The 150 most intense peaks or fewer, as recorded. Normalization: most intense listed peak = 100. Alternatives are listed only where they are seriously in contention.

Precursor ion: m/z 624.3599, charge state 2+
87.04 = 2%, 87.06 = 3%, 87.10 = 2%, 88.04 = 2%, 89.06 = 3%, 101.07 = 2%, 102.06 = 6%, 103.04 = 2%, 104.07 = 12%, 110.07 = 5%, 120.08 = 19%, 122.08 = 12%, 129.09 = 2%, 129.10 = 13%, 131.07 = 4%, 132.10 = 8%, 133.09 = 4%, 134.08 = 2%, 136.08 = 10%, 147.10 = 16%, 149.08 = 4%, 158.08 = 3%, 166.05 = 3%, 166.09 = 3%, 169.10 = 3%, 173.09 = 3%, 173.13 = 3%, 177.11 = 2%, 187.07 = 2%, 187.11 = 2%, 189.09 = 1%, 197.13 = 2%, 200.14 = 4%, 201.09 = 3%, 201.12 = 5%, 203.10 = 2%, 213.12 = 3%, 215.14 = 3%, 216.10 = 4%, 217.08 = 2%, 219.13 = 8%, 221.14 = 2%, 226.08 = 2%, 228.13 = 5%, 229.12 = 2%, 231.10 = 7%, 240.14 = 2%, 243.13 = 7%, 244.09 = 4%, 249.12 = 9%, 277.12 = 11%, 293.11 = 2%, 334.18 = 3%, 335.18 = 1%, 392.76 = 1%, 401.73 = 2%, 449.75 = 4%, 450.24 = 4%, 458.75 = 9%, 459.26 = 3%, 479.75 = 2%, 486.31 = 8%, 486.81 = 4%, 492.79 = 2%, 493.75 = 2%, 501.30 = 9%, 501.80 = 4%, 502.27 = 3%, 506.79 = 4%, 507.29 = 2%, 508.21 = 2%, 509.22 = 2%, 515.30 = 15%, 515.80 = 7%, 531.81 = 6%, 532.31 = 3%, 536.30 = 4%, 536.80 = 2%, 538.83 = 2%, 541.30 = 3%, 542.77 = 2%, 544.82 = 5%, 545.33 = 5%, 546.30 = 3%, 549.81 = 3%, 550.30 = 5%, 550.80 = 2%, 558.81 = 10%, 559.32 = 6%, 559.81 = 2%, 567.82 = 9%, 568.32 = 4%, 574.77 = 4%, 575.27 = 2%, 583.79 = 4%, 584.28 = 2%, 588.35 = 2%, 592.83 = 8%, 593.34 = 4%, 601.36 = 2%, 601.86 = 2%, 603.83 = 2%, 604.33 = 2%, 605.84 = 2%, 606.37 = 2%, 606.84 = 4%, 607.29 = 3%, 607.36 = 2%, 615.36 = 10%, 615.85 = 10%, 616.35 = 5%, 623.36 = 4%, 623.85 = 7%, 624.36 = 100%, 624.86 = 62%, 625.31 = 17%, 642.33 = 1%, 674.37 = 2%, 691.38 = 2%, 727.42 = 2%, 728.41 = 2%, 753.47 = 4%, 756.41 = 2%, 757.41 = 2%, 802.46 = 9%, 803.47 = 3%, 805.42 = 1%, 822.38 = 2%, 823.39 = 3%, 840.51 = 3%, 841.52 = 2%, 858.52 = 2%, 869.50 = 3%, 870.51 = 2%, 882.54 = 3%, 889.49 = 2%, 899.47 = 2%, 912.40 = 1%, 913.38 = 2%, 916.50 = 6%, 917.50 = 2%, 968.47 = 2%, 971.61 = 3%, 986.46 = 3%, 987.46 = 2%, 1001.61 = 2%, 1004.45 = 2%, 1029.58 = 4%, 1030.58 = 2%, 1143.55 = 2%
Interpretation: FEIRQKNLSL
Match probability: 99%
Mods: none; Calculated mass: 1246.7034 Da; Mass error: +1.5 ppm; Bond coverage: 8 of 9; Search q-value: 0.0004; From protein: Crooked neck-like protein 1 (CRNKL1, Q9BZJ0); Protein's organism: Homo sapiens; Measured neutral mass: 1246.705 Da
Peak identities: imm. N at 87.06 | imm. Q at 101.07 | imm. E at 102.06 | imm. F at 120.08 | y1 at 132.10 | y2-18 at 201.12 | y2 at 219.13 | a2 at 249.12 | b2 at 277.12 | b6^2+ at 401.73 | b7-18^2+ at 449.75 | b7-17^2+ at 450.24 | b7^2+ at 458.75 | y8^2+ at 486.31 | y8^2+ isotope at 486.81 | b8-17^2+ at 506.79 | b8-17^2+ isotope at 507.29 | b8^2+ at 515.30 | b8^2+ isotope at 515.80 | b4 at 546.30 | b9-18^2+ at 549.81 | b9-17^2+ at 550.30 | b9-17^2+ isotope at 550.80 | b9^2+ at 558.81 | b9^2+ isotope at 559.32 | p-18^2+ at 615.36 | p-17^2+ at 615.85 | p-17^2+ isotope at 616.35 | p^2+ at 624.36 | p^2+ isotope at 624.86 | b5 at 674.37 | b6 at 802.46 | b6 isotope at 803.47 | y7-18 at 840.51 | y7-18 isotope at 841.52 | y7 at 858.52 | b7-17 at 899.47 | b7 at 916.50 | b7 isotope at 917.50 | y8 at 971.61 | b8 at 1029.58 | b8 isotope at 1030.58

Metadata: The sample originates from Homo sapiens. The sample: strain: HMy2.C1R transfected with HLA-B*40:02; material: B lymphoblastoid cells; extract: HLA class I-bound peptides (W6/32 immunoaffinity, acid elution). The analysis was done without digesting the sample with a protease. The fragmentation method was HCD, and the measurements were made on Q Exactive.